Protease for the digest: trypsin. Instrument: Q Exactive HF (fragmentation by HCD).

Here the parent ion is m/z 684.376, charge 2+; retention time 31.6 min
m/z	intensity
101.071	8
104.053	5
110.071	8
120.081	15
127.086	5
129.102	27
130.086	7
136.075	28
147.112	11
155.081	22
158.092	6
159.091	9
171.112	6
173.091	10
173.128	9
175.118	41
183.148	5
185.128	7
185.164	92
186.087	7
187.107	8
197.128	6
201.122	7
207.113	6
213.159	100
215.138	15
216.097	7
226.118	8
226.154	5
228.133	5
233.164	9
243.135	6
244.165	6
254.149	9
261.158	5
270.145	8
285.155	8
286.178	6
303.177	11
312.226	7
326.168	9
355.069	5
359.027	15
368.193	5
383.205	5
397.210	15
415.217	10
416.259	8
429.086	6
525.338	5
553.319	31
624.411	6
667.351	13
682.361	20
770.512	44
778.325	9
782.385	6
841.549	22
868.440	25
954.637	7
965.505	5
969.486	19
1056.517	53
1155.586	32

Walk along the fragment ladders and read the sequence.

Precursor m/z 684.376 at 2+ works out to 1366.737 Da neutral mass.

Here is the y series, read from the C-terminus and starting from water plus a proton (19.018):
y1 175.118: +156.100 = R
y2 303.177: +128.059 = Q
y3 416.259: +113.082 = L/I
y4 553.319: +137.060 = H
y5 682.361: +129.042 = E
y6 868.440: +186.079 = W
y7 969.486: +101.046 = T
y8 1056.517: +87.031 = S
y9 1155.586: +99.069 = V
Remaining mass between the last y ion and MH+: 212.16 = possibly L/I + V

We read the b series from the N-terminus, starting from a proton (1.007):
b2 213.159: +212.152 = possibly L/I + V
b3 312.226: +99.067 = V

That gives <212.152>VSTWEHLQR; these steps do not settle the rest. Leu and Ile weigh the same, so both are written L.

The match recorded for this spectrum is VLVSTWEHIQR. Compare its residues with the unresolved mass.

- VL: calculated 212.152, observed 212.152
The whole peptide comes to 1366.736 Da, against 1366.737 measured.

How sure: 0.99
Assignments:
  175.12 y1 +R
  303.18 y2 +Q
  416.26 y3 +I
  553.32 y4 +H
  682.36 y5 +E
  868.44 y6 +W
  969.49 y7 +T
  1056.52 y8 +S
  1155.59 y9 +V
  213.16 b2 +VL
  312.23 b3 +V
  158.09 y1-NH3
  185.16 a2
  187.11 VS internal
  101.07 Q immonium
  110.07 H immonium
  159.09 W immonium